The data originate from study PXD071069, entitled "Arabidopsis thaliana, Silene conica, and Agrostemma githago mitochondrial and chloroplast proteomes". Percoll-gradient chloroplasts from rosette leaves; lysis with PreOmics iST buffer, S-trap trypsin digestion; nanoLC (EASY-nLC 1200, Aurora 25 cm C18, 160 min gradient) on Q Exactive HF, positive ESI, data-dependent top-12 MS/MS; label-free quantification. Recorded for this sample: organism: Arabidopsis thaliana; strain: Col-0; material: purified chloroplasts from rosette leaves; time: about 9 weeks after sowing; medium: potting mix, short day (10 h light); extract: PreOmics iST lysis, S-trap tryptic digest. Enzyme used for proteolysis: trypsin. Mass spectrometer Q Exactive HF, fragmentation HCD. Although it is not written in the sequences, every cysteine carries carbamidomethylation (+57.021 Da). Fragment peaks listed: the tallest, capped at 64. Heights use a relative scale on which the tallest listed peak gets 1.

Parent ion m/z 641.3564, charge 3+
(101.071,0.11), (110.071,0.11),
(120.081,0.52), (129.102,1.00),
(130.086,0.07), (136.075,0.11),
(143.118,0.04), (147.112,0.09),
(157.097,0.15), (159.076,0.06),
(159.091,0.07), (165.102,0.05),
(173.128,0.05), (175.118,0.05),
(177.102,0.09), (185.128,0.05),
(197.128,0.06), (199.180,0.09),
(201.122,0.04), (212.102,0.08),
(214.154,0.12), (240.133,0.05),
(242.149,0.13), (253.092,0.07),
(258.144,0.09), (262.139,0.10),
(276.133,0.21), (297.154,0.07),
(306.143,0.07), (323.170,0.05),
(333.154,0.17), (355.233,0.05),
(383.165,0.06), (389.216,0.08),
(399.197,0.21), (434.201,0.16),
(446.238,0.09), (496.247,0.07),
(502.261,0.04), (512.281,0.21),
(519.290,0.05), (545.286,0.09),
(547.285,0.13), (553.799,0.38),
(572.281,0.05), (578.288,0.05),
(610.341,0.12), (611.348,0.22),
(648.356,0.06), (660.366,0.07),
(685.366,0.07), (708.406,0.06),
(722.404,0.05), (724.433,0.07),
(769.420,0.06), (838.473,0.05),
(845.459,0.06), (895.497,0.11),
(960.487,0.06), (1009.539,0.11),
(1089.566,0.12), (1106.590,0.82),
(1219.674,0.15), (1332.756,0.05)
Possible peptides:
1. GVTGFQILPNGNIVLHDK, probability 99%
Monoisotopic mass: 1921.0421 Da
Explained intensity: 84%
Bonds covered: 14 of 17
Labelled peaks: Q immonium at 101.071; H immonium at 110.071; F immonium at 120.081; a2 at 129.102; y1-NH3 at 130.086; y1 at 147.112; b2 at 157.097; internal-TG at 159.076; internal-VT-CO at 173.128; internal-VT at 201.122; internal-PN at 212.102; internal-QI-CO at 214.154; b3-H2O at 240.133; internal-QI at 242.149; internal-HD at 253.092; b3 at 258.144; y2 at 262.139; internal-FQ at 276.133; b4-H2O at 297.154; internal-TGF at 306.143; internal-GFQ at 333.154; internal-QIL at 355.233; internal-PNGN at 383.165; internal-FQI at 389.216; y3 at 399.197; internal-TGFQ at 434.201; internal-GFQI at 446.238; internal-PNGNI at 496.247; y4 at 512.281; y10-NH3^2 at 545.286; y10^2 at 553.799; b6-H2O at 572.281; y11^2 at 610.341; y5 at 611.348; b7-H2O at 685.366; y13-NH3^2 at 722.404; y6 at 724.433; y7 at 838.473; y8 at 895.497; y9 at 1009.539; y10-NH3 at 1089.566; y10 at 1106.590; y11 at 1219.674; y12 at 1332.756